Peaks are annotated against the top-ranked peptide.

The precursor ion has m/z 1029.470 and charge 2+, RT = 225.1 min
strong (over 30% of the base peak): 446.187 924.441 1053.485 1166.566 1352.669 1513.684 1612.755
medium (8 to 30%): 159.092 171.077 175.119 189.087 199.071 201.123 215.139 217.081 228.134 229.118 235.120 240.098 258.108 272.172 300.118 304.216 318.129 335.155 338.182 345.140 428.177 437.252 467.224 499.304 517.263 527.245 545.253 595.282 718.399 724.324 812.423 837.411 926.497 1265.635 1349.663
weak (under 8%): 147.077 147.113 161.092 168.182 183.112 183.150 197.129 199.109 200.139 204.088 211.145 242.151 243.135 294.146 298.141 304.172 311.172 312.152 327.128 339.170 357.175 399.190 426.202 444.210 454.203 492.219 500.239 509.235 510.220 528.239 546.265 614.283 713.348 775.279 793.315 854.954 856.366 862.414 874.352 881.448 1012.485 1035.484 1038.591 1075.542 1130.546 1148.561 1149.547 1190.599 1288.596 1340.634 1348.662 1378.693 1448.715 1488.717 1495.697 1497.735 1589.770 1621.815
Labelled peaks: y12+ 1513.684, y9+ 1166.566, y7+ 924.441, y8+ 1053.485, y11+ 1352.669, b4+ 446.187, y13+ 1612.755, internal EQ 258.108, y4+ 595.282, y5+ 724.324, y2+ 338.182, y10+ 1265.635, b5+ 545.253, y1+ 175.119, y6+ 837.411, internal EQ-H2O 240.098, b3-H2O+ 300.118, internal SEQ 345.140, internal LE-CO 215.139, internal QV 228.134, internal SL 201.123, b2+ 189.087, y3+ 467.224, b4-H2O+ 428.177, y8++ 527.245, internal SE 217.081, b2-H2O+ 171.077, b3+ 318.129, internal SE-H2O 199.071, a5+ 517.263, internal QV-CO 200.139, b8-H2O+ 874.352, internal SEQ-H2O 327.128, internal SL-H2O 183.112, internal SEQV 444.210, a2+ 161.092, internal LE 243.135, internal EQV 357.175, y9-NH3+ 1149.547, y9-H2O+ 1148.561
Candidates:
1) TSEQVC[Carboxymethyl]SVLESLEQEYR (very strong)
Modified residues: carboxymethylation on C6
Elemental formula: C85H136N22O35S
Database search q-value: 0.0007

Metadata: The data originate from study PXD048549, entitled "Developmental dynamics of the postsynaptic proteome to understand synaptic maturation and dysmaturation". The study's record names Callithrix jacchus and Mus musculus. Sample details: health: normal; time: adult; extract: postsynaptic density fraction. Enzyme: trypsin. Mass spectrometer Q Exactive HF-X, fragmentation HCD.